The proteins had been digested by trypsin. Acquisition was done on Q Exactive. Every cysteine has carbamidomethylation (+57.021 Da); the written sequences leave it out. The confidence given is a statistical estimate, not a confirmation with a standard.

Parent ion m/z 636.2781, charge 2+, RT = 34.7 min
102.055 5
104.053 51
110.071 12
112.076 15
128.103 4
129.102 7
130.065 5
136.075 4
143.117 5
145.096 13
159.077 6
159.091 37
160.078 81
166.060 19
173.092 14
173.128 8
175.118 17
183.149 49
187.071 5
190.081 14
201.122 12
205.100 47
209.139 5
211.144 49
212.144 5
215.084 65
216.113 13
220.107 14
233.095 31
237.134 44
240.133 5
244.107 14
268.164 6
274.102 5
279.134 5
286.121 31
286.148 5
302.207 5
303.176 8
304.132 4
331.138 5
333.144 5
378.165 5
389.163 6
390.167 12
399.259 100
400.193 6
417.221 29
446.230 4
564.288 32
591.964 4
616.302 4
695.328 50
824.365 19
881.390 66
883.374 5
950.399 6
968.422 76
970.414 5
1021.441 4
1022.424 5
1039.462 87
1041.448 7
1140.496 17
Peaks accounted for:
y9: 1039.462
y8: 968.422
y7: 881.390
b2-H2O: 215.084
immonium M: 104.053
y5: 695.328
a2: 205.100
y4: 564.288
b2: 233.095
b3-H2O: 286.121
y3: 417.221
y6: 824.365
y10: 1140.496
y1: 175.118
int TA: 173.092
int TA-CO: 145.096
y2: 303.176
y3-NH3: 400.193
int AS: 159.077
y2-NH3: 286.148
y9-NH3: 1022.424
int GE: 187.071
int SGE: 274.102
immonium E: 102.055
y9-H2O: 1021.441
b3: 304.132
Interpretation: MTASGEMFNQR
Estimated confidence: very high, 99%
Chemical formula: C51H82N16O18S2 | Precursor error: -1.4 ppm | Residues whose order the peaks leave open: none